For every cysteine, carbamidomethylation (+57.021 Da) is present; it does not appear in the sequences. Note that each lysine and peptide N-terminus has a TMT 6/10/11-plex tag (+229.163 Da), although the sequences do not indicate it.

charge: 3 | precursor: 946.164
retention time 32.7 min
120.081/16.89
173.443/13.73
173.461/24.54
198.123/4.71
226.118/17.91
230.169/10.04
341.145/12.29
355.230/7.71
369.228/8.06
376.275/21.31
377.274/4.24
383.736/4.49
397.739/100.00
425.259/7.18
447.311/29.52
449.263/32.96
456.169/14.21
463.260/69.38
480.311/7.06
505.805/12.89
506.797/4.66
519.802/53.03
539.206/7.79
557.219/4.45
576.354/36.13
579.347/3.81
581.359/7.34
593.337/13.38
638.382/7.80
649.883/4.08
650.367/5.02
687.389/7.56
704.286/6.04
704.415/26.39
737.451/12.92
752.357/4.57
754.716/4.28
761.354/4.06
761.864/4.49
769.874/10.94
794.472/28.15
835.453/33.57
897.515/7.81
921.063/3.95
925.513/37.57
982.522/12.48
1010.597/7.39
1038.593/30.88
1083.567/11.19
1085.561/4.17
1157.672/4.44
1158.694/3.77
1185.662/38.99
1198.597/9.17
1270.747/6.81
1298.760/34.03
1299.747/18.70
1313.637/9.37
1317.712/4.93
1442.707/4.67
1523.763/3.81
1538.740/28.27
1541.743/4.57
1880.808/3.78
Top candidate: LHTGVGMIFLPQDDTFMQEAK, 99%
Chemical formula: C122[13C]8H204N28[15N]2O36S2; Intensity explained: 81%; Backbone bonds with an ion: 18 of 20
Labelled peaks: y_1 (376.275); y_2 (447.311); y_3 (576.354); y_4 (704.415); y_5 (835.453); y_6 (982.522); y_7 (1083.567); y_8 (1198.597); y_9 (1313.637); y_11 (1538.740); y_11++ (769.874); b_2 (480.311); b_3 (581.359); b_4 (638.382); b_5 (737.451); b_5++ (369.228); b_6 (794.472); b_6++ (397.739); b_7 (925.513); b_7++ (463.260); b_8 (1038.593); b_8++ (519.802); b_9 (1185.662); b_9++ (593.337); b_10 (1298.760); b_10++ (649.883); y_4-NH3 (687.389); y_11-NH3++ (761.354); a_7 (897.515); a_8 (1010.597); a_9 (1157.672); a_10 (1270.747); PQ-CO internal (198.123); PQ internal (226.118); PQD internal (341.145); PQDD internal (456.169); PQDDT internal (557.219); PQDDTF internal (704.286); immonium F (120.081); intact tag (230.169)

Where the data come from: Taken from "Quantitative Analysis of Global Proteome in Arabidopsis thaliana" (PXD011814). Sample species: Arabidopsis thaliana. Conditions of this sample: material: seedling. The sample was digested using trypsin. Acquisition details: instrument Q Exactive, fragmentation HCD.